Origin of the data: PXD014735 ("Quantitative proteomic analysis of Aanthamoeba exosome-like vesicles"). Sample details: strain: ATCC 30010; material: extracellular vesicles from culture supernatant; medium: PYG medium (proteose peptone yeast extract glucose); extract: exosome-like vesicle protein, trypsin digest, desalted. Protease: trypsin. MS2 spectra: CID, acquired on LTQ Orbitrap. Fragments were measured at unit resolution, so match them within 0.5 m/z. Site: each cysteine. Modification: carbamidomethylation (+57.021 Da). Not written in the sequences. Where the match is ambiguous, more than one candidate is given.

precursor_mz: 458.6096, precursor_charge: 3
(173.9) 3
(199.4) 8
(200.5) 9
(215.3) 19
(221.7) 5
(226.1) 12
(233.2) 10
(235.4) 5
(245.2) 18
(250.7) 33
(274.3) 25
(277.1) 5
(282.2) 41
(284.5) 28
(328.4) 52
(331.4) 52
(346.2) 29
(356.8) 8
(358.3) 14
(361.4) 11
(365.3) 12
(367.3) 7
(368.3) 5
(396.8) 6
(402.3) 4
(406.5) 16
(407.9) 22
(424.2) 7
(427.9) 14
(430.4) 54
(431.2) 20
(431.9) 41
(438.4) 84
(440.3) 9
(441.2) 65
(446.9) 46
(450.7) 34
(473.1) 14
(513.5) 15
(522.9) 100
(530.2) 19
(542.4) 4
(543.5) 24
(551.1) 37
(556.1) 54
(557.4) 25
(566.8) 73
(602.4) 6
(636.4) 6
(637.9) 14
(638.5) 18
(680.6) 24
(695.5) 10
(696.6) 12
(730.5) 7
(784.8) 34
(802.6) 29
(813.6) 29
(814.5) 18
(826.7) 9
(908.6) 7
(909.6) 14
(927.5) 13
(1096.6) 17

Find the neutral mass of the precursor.
Computed: 1372.807 Da. Method: (m/z − 1.00728) × 3.

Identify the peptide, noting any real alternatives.
TPFLLGTTIVGVR (99%)

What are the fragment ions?
mz,ion
173.9,b3^2
199.4,b2
274.3,y2
331.4,y3
346.2,b3
356.8,b7-H2O^2
430.4,y4
431.2,y4 isotope
473.1,b9^2
513.5,b10-H2O^2
543.5,y5
551.1,b11^2
730.5,b7
802.6,y8